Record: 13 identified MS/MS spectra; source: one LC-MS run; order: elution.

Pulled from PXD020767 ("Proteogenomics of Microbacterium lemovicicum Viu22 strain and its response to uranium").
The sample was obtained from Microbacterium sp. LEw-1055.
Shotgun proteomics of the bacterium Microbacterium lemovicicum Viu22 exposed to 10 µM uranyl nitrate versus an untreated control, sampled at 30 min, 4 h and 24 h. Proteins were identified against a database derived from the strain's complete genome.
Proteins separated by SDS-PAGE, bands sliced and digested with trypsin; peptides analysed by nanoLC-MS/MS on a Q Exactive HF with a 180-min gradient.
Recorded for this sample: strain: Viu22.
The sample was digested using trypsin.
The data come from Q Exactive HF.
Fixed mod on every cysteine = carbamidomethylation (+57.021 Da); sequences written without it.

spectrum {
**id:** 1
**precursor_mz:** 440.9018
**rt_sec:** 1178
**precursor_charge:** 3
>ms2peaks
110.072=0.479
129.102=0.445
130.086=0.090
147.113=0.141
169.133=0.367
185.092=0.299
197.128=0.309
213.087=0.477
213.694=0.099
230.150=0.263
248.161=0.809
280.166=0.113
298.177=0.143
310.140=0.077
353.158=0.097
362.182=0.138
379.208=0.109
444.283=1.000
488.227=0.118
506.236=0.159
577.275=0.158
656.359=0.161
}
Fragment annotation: y4 at 444.283 | y2 at 248.161 | immonium H at 110.072 | internal-PD at 213.087 | y1-H2O at 129.102 | internal-PV-CO at 169.133 | internal-PV at 197.128 | internal-PD-CO at 185.092 | y2-H2O at 230.150 | y6 at 656.359 | b5-NH3 at 506.236 | b6-NH3 at 577.275 | internal-PVT at 298.177 | y1 at 147.113 | b3-NH3 at 362.182 | internal-PVT-H2O at 280.166 | b3 at 379.208 | internal-HSGA at 353.158 | y1-NH3 at 130.086 | internal-PDP at 310.140
Candidate sequences:
#1 QIHSGAAPDPVTK - 90%
Molecular formula: C57H93N17O19 | Calculated monoisotopic mass: 1319.6834 Da | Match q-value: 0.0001 | Neutral mass: 1319.684 Da

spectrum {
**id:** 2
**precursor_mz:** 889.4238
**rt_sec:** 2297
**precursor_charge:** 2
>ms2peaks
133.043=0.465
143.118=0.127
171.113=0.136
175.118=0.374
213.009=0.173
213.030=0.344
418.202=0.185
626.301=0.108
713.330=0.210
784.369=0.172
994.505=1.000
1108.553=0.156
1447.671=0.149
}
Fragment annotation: y10 at 994.505 | immonium C(cam) at 133.043 | y1 at 175.118 | y7 at 713.330 | y4 at 418.202 | y8 at 784.369 | y11 at 1108.553 | b2 at 171.113 | a2 at 143.118 | y6 at 626.301
Candidate sequences:
#1 AVCGPANNPLASHAGADR - 90%
Molecular formula: C72H116N26O25S | Calculated monoisotopic mass: 1776.8326 Da | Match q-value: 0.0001 | Neutral mass: 1776.833 Da

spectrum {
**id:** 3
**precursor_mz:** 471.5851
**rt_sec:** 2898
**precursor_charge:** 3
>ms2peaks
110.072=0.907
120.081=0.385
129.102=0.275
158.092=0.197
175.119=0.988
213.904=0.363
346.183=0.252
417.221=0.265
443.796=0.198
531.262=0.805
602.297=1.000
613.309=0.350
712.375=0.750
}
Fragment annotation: y6 at 602.297 | y1 at 175.119 | immonium H at 110.072 | y5 at 531.262 | b7 at 712.375 | immonium F at 120.081 | b6 at 613.309 | y4 at 417.221 | y3 at 346.183 | y1-NH3 at 158.092
Candidate sequences:
#1 GAHSFLVVANAGNR - 99%
Molecular formula: C61H97N21O18 | Calculated monoisotopic mass: 1411.7320 Da | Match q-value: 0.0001 | Neutral mass: 1411.733 Da

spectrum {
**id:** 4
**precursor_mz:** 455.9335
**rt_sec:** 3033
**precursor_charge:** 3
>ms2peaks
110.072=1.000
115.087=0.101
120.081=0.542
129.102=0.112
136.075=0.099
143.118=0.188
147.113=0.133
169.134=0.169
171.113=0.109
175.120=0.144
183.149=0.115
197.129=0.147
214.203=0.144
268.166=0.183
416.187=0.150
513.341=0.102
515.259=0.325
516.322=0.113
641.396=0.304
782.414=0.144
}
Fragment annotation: b5 at 515.259 | y7 at 641.396 | internal-PLG at 268.166 | b4 at 416.187 | b8 at 782.414 | y1 at 147.113 | y1-H2O at 129.102 | y5 at 513.341
Candidate sequences:
#1 DGSRVPLGAPVAVK - 90%
Molecular formula: C60H104N18O18 | Calculated monoisotopic mass: 1364.7776 Da | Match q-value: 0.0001 | Neutral mass: 1364.779 Da

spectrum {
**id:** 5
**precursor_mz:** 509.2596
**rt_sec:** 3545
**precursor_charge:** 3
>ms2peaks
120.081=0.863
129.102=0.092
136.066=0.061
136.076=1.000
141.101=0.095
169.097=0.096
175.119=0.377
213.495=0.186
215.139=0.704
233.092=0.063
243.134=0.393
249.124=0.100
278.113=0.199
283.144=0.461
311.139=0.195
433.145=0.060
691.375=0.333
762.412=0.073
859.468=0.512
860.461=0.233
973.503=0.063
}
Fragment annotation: immonium Y at 136.076 | immonium F at 120.081 | a2 at 215.139 | y8 at 859.468 | internal-FY-CO at 283.144 | b2 at 243.134 | y1 at 175.119 | y6 at 691.375 | internal-YN at 278.113 | internal-FY at 311.139 | internal-PA at 169.097 | internal-PA-CO at 141.101 | y7 at 762.412 | y9 at 973.503
Candidate sequences:
#1 LEFYNPASSVKDR - 99%
Molecular formula: C68H104N18O22 | Calculated monoisotopic mass: 1524.7573 Da | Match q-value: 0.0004 | Neutral mass: 1524.757 Da

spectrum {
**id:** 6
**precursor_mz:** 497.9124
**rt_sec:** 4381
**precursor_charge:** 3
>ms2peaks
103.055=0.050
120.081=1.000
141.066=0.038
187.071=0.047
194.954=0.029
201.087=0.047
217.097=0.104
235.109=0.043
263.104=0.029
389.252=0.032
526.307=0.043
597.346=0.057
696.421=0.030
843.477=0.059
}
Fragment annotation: immonium F at 120.081 | y7 at 843.477 | y5 at 597.346 | internal-EA at 201.087 | internal-GE at 187.071 | a2 at 235.109 | y4 at 526.307 | y3 at 389.252 | y6 at 696.421 | b2 at 263.104
Candidate sequences:
#1 FDGEAEFVAHITR - 99%
Molecular formula: C67H98N18O21 | Calculated monoisotopic mass: 1490.7154 Da | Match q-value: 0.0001 | Neutral mass: 1490.715 Da

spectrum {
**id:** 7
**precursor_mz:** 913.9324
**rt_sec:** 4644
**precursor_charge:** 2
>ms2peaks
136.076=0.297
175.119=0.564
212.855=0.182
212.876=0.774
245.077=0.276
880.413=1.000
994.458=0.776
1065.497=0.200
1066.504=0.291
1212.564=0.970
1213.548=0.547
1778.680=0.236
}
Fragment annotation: y7 at 880.413 | y10 at 1212.564 | y8 at 994.458 | y1 at 175.119 | immonium Y at 136.076 | internal-DE at 245.077 | y9 at 1065.497
Candidate sequences:
#1 GTVDEIFANPSQEYTR - 90%
Molecular formula: C79H119N21O29 | Calculated monoisotopic mass: 1825.8483 Da | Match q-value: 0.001 | Neutral mass: 1825.850 Da

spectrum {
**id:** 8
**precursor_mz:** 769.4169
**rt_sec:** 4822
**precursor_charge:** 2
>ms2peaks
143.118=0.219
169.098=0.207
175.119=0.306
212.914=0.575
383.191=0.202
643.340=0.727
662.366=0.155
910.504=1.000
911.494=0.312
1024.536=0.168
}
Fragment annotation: y8 at 910.504 | y5 at 643.340 | y1 at 175.119 | a2 at 143.118 | internal-PA at 169.098 | b4-H2O at 383.191 | y9 at 1024.536
Candidate sequences:
#1 GLTELNPAVPEELR - 90%
Molecular formula: C67H112N18O23 | Calculated monoisotopic mass: 1536.8148 Da | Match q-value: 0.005 | Neutral mass: 1536.819 Da

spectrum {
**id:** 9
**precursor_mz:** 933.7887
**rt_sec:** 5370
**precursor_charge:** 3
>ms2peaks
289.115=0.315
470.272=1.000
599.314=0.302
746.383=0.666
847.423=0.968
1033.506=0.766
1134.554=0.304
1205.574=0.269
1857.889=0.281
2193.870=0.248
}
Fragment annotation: y4 at 470.272 | y7 at 847.423 | y8 at 1033.506 | y6 at 746.383 | internal-SNS at 289.115 | y9 at 1134.554 | y5 at 599.314 | y17-NH3 at 1857.889 | y10 at 1205.574
Candidate sequences:
#1 VISNSPTPEPAVDGETATWTFEPTPR - 90%
Molecular formula: C124H187N31O43 | Calculated monoisotopic mass: 2798.3399 Da | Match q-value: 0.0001 | Neutral mass: 2798.344 Da

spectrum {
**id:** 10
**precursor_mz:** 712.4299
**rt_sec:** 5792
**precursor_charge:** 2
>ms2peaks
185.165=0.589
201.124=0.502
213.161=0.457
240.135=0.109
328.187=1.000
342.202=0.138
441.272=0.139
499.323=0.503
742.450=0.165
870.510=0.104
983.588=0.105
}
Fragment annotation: b3 at 328.187 | a2 at 185.165 | y5 at 499.323 | b2 at 213.161 | y8 at 742.450 | b4 at 441.272 | internal-DIL at 342.202 | internal-PAA at 240.135 | y10 at 983.588 | y9 at 870.510
Candidate sequences:
#1 LVDILQAATPAALK - 90%
Molecular formula: C65H114N16O19 | Calculated monoisotopic mass: 1422.8446 Da | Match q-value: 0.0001 | Neutral mass: 1422.845 Da

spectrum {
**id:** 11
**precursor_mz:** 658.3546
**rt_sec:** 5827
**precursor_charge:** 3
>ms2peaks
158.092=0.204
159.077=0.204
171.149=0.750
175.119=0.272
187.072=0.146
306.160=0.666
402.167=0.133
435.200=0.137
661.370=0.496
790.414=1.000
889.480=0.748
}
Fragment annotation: y6 at 790.414 | y7 at 889.480 | y2 at 306.160 | y5 at 661.370 | y1 at 175.119 | y1-NH3 at 158.092 | internal-TG at 159.077 | internal-GE at 187.072 | y3 at 435.200
Candidate sequences:
#1 RKDGLTGENLVELLEMR - 90%
Molecular formula: C83H145N25O28S | Calculated monoisotopic mass: 1972.0412 Da | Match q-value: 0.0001 | Neutral mass: 1972.042 Da

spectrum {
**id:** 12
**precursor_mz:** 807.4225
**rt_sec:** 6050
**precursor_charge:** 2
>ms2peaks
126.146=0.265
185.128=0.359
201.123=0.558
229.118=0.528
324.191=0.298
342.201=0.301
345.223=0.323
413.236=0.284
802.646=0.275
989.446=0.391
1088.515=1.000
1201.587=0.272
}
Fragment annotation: y10 at 1088.515 | a2 at 201.123 | b2 at 229.118 | y9 at 989.446 | internal-LA at 185.128 | y3 at 345.223 | b3 at 342.201 | b3-H2O at 324.191 | b4 at 413.236 | y11 at 1201.587
Candidate sequences:
#1 EVLALVDIDEGDLGR - 90%
Molecular formula: C69H116N18O26 | Calculated monoisotopic mass: 1612.8308 Da | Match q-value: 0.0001 | Neutral mass: 1612.830 Da

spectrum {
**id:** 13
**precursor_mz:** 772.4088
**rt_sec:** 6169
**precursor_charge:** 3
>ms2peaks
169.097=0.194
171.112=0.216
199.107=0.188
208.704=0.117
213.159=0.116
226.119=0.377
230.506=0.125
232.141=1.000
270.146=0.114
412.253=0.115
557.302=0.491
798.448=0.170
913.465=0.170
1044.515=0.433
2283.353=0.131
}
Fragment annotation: y2 at 232.141 | y5 at 557.302 | y9 at 1044.515 | internal-PAG at 226.119 | a2 at 171.112 | internal-PA at 169.097 | b2 at 199.107 | y7 at 798.448 | y8 at 913.465 | internal-LV at 213.159 | b3 at 270.146
Candidate sequences:
#1 TPAGLVLATGDFKMDQLPLDGR - 90%
Molecular formula: C102H167N27O32S | Calculated monoisotopic mass: 2314.1991 Da | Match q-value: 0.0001 | Neutral mass: 2314.205 Da